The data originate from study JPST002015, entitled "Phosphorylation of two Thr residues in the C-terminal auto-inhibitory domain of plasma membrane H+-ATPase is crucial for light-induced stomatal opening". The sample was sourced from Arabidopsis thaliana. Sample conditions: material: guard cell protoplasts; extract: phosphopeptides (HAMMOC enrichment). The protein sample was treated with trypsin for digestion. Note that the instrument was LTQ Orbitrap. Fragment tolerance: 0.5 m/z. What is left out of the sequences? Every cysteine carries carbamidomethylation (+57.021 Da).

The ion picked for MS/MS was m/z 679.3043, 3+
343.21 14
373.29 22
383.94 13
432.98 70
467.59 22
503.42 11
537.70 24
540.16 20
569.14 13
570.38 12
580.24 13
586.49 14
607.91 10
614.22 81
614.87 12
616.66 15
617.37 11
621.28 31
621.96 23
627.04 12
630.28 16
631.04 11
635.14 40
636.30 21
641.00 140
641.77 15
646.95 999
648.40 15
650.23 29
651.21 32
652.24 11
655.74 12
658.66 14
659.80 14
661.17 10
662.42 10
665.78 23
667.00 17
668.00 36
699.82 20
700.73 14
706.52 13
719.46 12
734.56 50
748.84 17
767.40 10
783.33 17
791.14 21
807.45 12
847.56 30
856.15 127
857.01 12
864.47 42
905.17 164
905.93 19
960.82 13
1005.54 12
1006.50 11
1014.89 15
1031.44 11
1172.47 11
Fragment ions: 373.29 is y3, 432.98 is y7++, 537.70 is b12-H3PO4++, 540.16 is y4, 646.95 is precursor-H3PO4+++, 650.23 is y5-H2O, 651.21 is y5-NH3, 652.24 is y5-NH3 M+1, 665.78 is y13++, 699.82 is b15-H3PO4++, 734.56 is y14++, 791.14 is y15++, 856.15 is y17-H3PO4++, 864.47 is y7, 905.17 is y17++
Assignment: VQDLIHGGGGAS[+79.9663]PVQS[+79.9663]PTR 98%
Calculated mass: 2034.8925 Da
Explained intensity: 65%
Backbone bonds with an ion: 7 of 18
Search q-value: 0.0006
Stretches of unproven order: V1-Q2, D3-L4, G7-S12, P13-Q15, P17-R19